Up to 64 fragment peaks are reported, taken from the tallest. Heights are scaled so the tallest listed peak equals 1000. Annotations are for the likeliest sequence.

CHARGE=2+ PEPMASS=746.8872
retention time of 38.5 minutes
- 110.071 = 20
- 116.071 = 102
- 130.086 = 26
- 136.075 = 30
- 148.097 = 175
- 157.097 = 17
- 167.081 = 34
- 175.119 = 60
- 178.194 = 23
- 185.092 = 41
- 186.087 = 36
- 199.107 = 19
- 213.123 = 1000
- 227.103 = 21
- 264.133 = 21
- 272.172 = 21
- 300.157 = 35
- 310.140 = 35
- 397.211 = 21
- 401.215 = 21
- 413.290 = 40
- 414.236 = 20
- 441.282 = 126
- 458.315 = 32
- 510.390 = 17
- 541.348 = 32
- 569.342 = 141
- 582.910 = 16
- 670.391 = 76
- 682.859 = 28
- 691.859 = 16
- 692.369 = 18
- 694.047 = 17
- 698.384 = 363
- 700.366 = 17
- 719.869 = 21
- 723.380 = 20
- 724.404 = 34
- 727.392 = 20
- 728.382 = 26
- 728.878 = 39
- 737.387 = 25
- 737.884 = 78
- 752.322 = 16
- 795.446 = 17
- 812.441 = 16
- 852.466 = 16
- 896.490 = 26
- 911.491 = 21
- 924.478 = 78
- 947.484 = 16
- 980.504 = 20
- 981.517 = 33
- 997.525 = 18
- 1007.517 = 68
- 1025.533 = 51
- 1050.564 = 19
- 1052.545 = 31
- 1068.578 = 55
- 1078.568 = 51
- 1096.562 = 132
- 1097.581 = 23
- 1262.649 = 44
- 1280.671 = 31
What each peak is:
213.123 → y2
698.384 → b6
569.342 → b5
1096.562 → b10
441.282 → b4
116.071 → y1
737.884 → p-H2O++
924.478 → b8
670.391 → a6
1007.517 → b9-H2O
1078.568 → b10-H2O
1025.533 → b9
1262.649 → b12-H2O
185.092 → internal-PS
413.290 → a4
186.087 → b2
300.157 → y3
167.081 → internal-PS-H2O
541.348 → a5
1280.671 → b12
896.490 → a8
397.211 → y4
227.103 → internal-EP
414.236 → internal-K[Dimethyl]QE
199.107 → internal-EP-CO
795.446 → b7
157.097 → internal-PS-CO
Interpretation: GQVK[Dimethyl]QEPETAPSPP
Confidence: 85%
Runners-up: something unlisted 15%
Modified residues: dimethylation on K4
Precursor error: +2.0 ppm
Share of listed intensity explained: 72%
Bonds covered: 11 of 13
Protein match: Small ribosomal subunit protein mS23 (Mrps23, Q8VE22)
Taxon: Mus musculus
Order not shown by the fragments: G1-Q2, V3-K4

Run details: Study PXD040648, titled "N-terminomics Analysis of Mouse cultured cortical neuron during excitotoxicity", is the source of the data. Source organism: Mus musculus. Experimental condition: strain: C57BL/6; material: primary cortical neurons (embryonic, 7 days in vitro); medium: neurobasal medium with B27; extract: N-terminal peptide enrichment (TAILS); fraction: fraction 1. Proteolysis was carried out with trypsin. Which instrument and fragmentation? LTQ Orbitrap and HCD.